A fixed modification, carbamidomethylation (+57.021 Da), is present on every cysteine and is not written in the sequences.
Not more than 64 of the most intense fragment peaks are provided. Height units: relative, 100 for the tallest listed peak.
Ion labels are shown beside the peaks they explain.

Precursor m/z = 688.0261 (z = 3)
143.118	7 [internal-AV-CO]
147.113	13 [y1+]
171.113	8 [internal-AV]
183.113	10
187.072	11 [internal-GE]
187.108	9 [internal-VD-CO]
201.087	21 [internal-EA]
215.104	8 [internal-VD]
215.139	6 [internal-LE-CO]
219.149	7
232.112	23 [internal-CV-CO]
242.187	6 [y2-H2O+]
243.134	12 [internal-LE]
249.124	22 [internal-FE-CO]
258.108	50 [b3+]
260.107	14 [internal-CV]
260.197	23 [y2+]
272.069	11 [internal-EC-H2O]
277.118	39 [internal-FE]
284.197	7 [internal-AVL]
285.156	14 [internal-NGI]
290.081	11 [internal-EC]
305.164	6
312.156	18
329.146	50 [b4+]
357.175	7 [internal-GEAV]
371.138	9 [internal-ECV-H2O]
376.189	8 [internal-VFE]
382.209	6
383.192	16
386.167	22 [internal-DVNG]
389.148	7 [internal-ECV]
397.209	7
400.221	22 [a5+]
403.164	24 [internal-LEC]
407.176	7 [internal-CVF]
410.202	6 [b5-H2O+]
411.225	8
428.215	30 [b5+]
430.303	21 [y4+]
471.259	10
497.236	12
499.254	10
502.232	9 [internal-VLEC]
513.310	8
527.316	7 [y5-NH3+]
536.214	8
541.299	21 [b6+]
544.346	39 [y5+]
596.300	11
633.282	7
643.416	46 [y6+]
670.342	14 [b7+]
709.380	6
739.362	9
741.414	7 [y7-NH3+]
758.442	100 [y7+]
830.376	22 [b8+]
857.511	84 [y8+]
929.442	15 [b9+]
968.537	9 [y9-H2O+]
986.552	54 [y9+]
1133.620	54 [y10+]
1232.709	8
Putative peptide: AGEAVLECVFEVDVNGILK, probability 0.99
PTMs: only the fixed ones | Elemental formula: C91H148N22O30S | Calculated monoisotopic mass: 2061.0452 Da | Precursor mass error: +5.4 ppm | Intensity explained: 86%

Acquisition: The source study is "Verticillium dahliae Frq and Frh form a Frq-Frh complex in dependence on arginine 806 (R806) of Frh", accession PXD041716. The biological source of the sample is Verticillium dahliae JR2. Sample conditions: strain: JR2; material: mycelium; medium: simulated xylem medium (liquid); time: 2 days. Digest: trypsin. Acquired on Q Exactive HF with HCD.